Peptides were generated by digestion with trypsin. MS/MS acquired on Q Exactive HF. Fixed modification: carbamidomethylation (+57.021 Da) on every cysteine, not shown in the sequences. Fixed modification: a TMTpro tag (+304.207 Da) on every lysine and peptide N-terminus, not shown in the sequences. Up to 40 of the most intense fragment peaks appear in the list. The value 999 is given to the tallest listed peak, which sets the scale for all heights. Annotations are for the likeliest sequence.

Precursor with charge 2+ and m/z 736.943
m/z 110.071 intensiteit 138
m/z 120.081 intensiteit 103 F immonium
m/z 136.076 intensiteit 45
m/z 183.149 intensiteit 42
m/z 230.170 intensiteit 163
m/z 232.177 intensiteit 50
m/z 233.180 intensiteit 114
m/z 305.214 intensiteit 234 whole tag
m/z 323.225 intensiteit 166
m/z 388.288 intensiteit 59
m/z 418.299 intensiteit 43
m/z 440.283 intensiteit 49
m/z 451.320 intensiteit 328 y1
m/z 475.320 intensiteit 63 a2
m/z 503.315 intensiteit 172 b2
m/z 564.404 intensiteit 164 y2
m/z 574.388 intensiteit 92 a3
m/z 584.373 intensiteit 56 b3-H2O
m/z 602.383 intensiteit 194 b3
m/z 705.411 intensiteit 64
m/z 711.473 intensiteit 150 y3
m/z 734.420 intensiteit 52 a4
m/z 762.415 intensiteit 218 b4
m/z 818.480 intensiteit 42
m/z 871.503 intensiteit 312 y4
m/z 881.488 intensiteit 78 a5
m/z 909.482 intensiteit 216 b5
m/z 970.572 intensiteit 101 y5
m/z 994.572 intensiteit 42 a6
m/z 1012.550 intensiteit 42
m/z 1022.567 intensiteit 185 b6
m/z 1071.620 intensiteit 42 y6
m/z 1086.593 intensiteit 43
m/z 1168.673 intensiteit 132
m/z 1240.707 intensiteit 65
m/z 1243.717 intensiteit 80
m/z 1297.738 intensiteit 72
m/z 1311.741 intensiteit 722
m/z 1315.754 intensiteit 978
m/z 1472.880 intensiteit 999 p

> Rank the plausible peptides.
PTVCFLK
Assignment confidence: near certain